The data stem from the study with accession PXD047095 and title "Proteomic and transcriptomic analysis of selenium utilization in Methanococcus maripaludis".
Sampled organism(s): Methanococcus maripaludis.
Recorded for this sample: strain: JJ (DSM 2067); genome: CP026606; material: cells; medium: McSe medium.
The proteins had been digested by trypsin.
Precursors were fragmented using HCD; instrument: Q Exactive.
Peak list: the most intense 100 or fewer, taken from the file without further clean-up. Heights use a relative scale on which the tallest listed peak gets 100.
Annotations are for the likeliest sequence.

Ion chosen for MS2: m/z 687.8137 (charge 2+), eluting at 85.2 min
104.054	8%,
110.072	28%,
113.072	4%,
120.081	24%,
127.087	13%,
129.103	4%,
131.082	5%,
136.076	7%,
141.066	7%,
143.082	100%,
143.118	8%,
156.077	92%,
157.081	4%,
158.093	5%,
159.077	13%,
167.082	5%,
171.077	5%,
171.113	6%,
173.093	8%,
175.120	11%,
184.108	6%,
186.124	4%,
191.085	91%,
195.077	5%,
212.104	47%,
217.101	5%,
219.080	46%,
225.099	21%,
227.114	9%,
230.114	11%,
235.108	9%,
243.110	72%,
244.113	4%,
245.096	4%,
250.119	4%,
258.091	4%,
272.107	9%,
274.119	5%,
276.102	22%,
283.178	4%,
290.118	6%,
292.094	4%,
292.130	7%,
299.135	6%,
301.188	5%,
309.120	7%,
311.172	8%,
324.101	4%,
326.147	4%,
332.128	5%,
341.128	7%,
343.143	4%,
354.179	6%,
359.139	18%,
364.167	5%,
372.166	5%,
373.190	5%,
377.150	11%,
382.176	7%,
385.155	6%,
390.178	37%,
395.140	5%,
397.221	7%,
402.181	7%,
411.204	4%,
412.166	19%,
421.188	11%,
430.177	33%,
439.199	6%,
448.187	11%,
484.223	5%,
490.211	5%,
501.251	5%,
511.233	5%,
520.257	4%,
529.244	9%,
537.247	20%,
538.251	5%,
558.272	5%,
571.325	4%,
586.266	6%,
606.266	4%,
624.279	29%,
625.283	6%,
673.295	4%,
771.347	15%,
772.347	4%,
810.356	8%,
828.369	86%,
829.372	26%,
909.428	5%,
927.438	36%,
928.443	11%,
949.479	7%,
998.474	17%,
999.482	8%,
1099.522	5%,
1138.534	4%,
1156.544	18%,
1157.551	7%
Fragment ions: imm. M (104.054) | imm. H (110.072) | imm. F (120.081) | internal GT-CO (131.082) | internal GT-H2O (141.066) | internal AV-CO (143.118) | y1 (156.077) | y1 isotope (157.081) | internal GT (159.077) | internal AV (171.113) | internal TA (173.093) | a2 (191.085) | internal GTA-H2O (212.104) | b2 (219.080) | y2-H2O (225.099) | internal GTA (230.114) | internal FS (235.108) | y2 (243.110) | y2 isotope (244.113) | b3-H2O (258.091) | internal MGT-H2O (272.107) | internal GFS-H2O (274.119) | b3 (276.102) | internal MGT (290.118) | internal GFS (292.130) | b4-H2O (359.139) | internal FSF-H2O (364.167) | y3-H2O (372.166) | b4 (377.150) | internal FSF (382.176) | y3 (390.178) | b5-H2O (430.177) | internal GFSF (439.199) | b5 (448.187) | b6-H2O (529.244) | y4 (537.247) | y4 isotope (538.251) | b7-H2O (586.266) | y5-H2O (606.266) | y5 (624.279) | y5 isotope (625.283) | y6 (771.347) | y6 isotope (772.347) | y7-H2O (810.356) | y7 (828.369) | y7 isotope (829.372) | y8-H2O (909.428) | y8 (927.438) | y8 isotope (928.443) | y9 (998.474) | y9 isotope (999.482) | y10 (1099.522) | y11-H2O (1138.534) | y11 (1156.544) | y11 isotope (1157.551)
Leading candidate: SMGTAVGFSFFSH, probability 99%
Modifications: none
Chemical formula: C63H87N15O18S
Calculated monoisotopic mass: 1373.6074 Da
Precursor error: +3.9 ppm
Bond coverage: 11 of 12
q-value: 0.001
Precursor neutral mass: 1373.613 Da
Order not shown by the fragments: S1-M2